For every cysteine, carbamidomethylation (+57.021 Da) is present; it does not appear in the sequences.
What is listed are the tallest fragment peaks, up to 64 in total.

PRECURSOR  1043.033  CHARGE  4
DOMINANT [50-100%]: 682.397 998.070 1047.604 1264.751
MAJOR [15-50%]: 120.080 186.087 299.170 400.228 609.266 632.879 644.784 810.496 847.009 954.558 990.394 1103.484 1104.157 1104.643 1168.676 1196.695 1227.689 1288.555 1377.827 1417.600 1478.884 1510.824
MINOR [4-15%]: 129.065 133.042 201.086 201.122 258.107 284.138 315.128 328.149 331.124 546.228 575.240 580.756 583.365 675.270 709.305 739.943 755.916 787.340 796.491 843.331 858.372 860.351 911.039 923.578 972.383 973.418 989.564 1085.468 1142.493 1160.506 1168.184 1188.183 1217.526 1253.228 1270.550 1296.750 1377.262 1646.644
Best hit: TPELGDDDFLGGAECSLGQIVSSQTLTLPLMLKPGKPAGR
Confidence in the match: 0.90
Runners-up: PTELGDDDFLGGAECSLGQIVSSQTLTLPLMLKPGKPAGR (confidence 0.05)
Monoisotopic mass: 4168.1184 Da
Explained intensity: 80%
Cleavages seen: 26 of 39
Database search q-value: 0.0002
Observed mass: 4168.103 Da
Assignments, taking the likeliest candidate: 120.08 imm. F | 129.07 int. GA | 133.04 imm. C(cam) | 186.09 int. GQ | 201.09 int. AE | 201.12 int. SL | 258.11 int. GAE | 299.17 int. LGQ | 315.13 int. GGAE | 328.15 b(3) | 400.23 y(4) | 583.37 int. PLMLK | 632.88 y(12) 2+ | 682.40 y(7) | 739.94 y(14) 2+ | 796.49 y(15) 2+ | 810.50 y(8) | 843.33 b(8) | 847.01 y(16) 2+ | 911.04 y(17) 2+ | 923.58 y(9) | 954.56 y(18) 2+ | 972.38 b(9)-H2O | 989.56 y(19)-NH3 2+ | 990.39 b(9) | 998.07 y(19) 2+ | 1047.60 y(20) 2+ | 1085.47 b(10)-H2O | 1103.48 b(10) | 1104.16 y(21) 2+ | 1142.49 b(11)-H2O | 1160.51 b(11) | 1168.18 y(22) 2+ | 1168.68 y(22) 2+ iso1 | 1188.18 y(23)-NH3 2+ | 1196.70 y(23) 2+ | 1217.53 b(12) | 1253.23 y(24) 2+ | 1264.75 y(12) | 1270.55 b(13)-H2O | 1288.56 b(13) | 1296.75 y(25) 2+ | 1377.83 y(13) | 1417.60 b(14) | 1478.88 y(14) | 1646.64 b(16)-H2O

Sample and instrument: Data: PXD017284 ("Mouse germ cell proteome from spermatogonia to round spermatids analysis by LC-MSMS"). Organism of origin: Mus musculus. Sample conditions: material: male germ cells; fraction: fraction 4. Proteins were subjected to digestion with trypsin. Tandem mass spectra were obtained on Q Exactive HF by means of HCD fragmentation.